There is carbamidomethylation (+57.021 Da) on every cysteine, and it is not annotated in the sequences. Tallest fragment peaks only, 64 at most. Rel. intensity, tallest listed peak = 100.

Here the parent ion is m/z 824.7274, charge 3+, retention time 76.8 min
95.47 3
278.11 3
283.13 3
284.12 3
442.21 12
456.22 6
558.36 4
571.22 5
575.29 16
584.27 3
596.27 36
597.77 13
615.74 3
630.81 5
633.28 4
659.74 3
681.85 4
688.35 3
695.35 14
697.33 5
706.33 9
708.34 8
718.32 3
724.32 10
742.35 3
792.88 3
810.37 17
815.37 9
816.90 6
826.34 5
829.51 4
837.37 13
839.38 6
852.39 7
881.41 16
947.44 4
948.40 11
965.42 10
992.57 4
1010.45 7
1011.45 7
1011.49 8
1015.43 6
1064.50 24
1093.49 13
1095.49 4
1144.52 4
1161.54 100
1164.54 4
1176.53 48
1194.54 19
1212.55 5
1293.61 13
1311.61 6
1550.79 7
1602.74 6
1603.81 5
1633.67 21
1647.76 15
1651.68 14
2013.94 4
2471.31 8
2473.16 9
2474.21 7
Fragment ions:
y4+ 575.29
y5+ +M 706.33
y6+ +M 837.37
y7+ +Q 965.42
y8+ +V 1064.50
y9+ +P 1161.54
y10++ +V 630.81
y17+ 2013.94
b5+ 596.27
b6+ +V 695.35
b7+ +D 810.37
b8+ +A 881.41
b9+ +E 1010.45
b11+ +TT 1212.55
b12+ +V 1311.61
y7-NH3+ 948.40
y9-NH3+ 1144.52
b10-H2O+ 1093.49
b11-H2O+ 1194.54
b11-H2O++ 597.77
b12-H2O+ 1293.61
PVQM internal 456.22
PVQMMH internal 724.32
b9+ M+1 1011.45
Putative peptide: [-17.0265]-QSIFHVDAETTVPVQMMHQYK (very high)
Modified residues: cyclisation to pyroglutamate on the N-terminus; Molecular formula: C110H166N28O33S2; Calculated mass: 2471.1614 Da; Mass error: -0.4 ppm; Cleavages seen: 13 of 20; Residues whose order the peaks leave open: Q1-F4, H18-K21

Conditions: Enzyme: trypsin. Instrument used: timsTOF Pro.